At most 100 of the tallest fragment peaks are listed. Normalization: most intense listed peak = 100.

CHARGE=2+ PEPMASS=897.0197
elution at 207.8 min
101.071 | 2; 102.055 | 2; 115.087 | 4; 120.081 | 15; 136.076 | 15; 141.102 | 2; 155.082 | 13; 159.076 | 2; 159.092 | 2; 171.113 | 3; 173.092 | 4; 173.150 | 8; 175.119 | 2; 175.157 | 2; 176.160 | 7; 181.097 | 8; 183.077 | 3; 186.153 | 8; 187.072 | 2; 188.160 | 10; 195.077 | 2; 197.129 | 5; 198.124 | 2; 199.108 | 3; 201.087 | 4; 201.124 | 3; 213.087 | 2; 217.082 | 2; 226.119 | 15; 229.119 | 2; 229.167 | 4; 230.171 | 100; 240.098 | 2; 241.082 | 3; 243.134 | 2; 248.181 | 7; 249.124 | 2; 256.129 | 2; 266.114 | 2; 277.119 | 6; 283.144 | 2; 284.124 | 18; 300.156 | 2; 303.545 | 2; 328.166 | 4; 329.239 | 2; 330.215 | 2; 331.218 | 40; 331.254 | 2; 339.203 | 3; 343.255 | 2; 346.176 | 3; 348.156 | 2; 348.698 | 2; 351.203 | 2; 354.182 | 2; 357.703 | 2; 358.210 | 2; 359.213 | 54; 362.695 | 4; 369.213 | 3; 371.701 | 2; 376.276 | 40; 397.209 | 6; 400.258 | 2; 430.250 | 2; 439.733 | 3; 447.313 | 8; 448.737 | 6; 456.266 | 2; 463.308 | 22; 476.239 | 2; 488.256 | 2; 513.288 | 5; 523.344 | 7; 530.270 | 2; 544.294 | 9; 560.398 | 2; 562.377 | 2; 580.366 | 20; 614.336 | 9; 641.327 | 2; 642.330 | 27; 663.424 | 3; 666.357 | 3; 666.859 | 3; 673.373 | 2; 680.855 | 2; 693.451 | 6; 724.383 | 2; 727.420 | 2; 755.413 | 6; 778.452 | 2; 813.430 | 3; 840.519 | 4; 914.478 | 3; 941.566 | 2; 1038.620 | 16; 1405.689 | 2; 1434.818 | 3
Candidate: [+229.1629]-EPGEIPTFLGFK[+229.1629] - 99%
PTMs: a TMT 6/10/11-plex tag on the N-terminus and a TMT 6/10/11-plex tag on K12
Chemical formula: C80[13C]8H135N15[15N]2O22
Calculated mass: 1792.0177 Da
Share of listed intensity explained: 58%
Bond coverage: 11 of 11
Observed mass: 1792.025 Da
Ion assignments: 230.171 [whole tag]; 359.213 [b1]; 376.276 [y1]; 331.218 [a1]; 642.330 [b4]; 580.366 [y3]; 284.124 [internal PGE]; 1038.620 [y7]; 120.081 [imm. F]; 614.336 [a4]; 523.344 [y2]; 755.413 [b5]; 693.451 [y4]; 397.209 [internal PGEI]; 513.288 [b3]; 328.166 [internal PTF-H2O]; 840.519 [y5]; 346.176 [internal PTF]; 1434.818 [y11]; 941.566 [y6]; 727.420 [a5]; 102.055 [imm. E]; 266.114 [internal PGE-H2O]; 456.266 [b2]; 300.156 [internal GEI]

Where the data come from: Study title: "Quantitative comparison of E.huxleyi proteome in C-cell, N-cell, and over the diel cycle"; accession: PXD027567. The sample was obtained from Emiliania huxleyi. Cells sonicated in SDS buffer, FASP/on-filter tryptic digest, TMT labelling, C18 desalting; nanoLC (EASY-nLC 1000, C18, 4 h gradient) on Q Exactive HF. Protein digestion was performed with trypsin. Instrument: Q Exactive HF, HCD.